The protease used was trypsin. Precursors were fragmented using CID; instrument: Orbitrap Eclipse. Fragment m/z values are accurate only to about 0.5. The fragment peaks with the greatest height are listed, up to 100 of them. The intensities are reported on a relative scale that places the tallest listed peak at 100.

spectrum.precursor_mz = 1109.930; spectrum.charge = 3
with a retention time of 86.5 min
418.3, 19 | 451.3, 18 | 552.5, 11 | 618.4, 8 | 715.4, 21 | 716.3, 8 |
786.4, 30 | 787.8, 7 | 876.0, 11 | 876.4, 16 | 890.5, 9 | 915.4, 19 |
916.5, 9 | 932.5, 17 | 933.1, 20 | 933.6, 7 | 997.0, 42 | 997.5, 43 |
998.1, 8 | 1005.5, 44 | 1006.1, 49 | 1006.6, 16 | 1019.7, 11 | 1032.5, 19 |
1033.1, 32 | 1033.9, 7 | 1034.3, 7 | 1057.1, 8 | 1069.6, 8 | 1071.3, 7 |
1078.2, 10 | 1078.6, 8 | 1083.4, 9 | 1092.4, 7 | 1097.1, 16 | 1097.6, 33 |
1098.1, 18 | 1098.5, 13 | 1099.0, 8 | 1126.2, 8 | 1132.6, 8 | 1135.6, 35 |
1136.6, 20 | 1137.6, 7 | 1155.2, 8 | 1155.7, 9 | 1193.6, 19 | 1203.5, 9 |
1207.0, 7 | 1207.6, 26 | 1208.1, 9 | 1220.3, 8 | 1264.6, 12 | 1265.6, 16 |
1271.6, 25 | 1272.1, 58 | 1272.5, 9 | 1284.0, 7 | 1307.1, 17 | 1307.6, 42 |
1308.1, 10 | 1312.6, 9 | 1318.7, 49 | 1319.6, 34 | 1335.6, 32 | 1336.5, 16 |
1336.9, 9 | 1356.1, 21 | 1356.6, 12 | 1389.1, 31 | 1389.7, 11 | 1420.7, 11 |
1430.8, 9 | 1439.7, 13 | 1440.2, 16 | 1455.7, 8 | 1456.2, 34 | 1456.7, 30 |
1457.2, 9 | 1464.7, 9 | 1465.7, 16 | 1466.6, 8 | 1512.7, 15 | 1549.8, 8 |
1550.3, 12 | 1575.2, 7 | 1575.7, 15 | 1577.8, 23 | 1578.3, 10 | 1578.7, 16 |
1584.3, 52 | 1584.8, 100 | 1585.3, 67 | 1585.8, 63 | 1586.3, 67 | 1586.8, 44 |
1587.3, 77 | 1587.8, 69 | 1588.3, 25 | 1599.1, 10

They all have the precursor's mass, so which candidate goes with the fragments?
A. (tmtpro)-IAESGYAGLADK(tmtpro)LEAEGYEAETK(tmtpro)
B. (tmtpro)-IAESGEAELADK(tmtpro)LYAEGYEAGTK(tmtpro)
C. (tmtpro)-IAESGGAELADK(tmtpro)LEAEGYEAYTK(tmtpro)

C, peptide (tmtpro)-IAESGGAELADK(tmtpro)LEAEGYEAYTK(tmtpro). Number of matched b and y ions: 14 for A, 11 for B and 36 for C.

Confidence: 99%
Assignments: {"y1": 451.3, "y2": 552.5, "y3": 715.4, "y4": 786.4, "y5": 915.4, "y6": 1078.6, "y7": 1135.6, "y8": 1264.6, "y9": 1335.6, "y10": 1464.7, "y11": 1577.8, "y12²⁺": 1005.5, "y15²⁺": 1155.2, "y18²⁺": 1284.0, "y19²⁺": 1312.6, "y20²⁺": 1356.1, "y21²⁺": 1420.7, "y22²⁺": 1456.2, "b1": 418.3, "b3": 618.4, "b7": 890.5, "b8": 1019.7, "b9": 1132.6, "b10": 1203.5, "b11": 1318.7, "b12²⁺": 876.4, "b13²⁺": 932.5, "b14²⁺": 997.5, "b15²⁺": 1032.5, "b16²⁺": 1097.6, "b18²⁺": 1207.6, "b19²⁺": 1272.1, "b20²⁺": 1307.6, "b21²⁺": 1389.1, "b22²⁺": 1439.7, "y3 iso1": 716.3, "y5 iso1": 916.5, "y7 iso1": 1136.6, "b11 iso1": 1319.6, "y9 iso1": 1336.5}